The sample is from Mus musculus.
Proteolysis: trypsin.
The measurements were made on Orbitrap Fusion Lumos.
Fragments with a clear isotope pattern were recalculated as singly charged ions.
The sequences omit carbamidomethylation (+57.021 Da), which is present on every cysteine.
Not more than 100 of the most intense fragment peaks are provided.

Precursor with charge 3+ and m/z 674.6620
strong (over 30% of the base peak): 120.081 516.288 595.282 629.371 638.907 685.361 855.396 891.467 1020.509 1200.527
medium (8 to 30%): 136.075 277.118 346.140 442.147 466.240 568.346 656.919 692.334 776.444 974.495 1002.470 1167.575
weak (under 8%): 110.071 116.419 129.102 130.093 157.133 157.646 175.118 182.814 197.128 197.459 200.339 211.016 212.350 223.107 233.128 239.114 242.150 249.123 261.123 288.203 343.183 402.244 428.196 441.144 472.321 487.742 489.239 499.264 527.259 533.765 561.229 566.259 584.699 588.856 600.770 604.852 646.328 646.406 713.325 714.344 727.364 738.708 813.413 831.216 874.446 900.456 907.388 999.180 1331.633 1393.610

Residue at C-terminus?
Arginine, symbol R.

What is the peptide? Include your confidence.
{"THNLEPYFES[+27.9949]FINNLR": "fairly confident"}

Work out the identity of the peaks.
y7 891.47; y8 1020.51; b7 855.40; b5 595.28; imm(F) 120.08; y4 516.29; y5 629.37; b8 1002.47; y6 776.44; y9 1167.58; b6 692.33; imm(Y) 136.08; b4 466.24; int(FE) 277.12; b9^2+ 566.26; y1 175.12; y4-NH3 499.26; int(PY-CO) 233.13; b2 239.11; imm(H) 110.07; y11^2+ 714.34; y3 402.24; y2 288.20; y7-NH3 874.45; int(PY) 261.12; b11 1393.61; int(FE-CO) 249.12

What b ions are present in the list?
b2, b4, b5, b6, b7, b8, b9 and b11.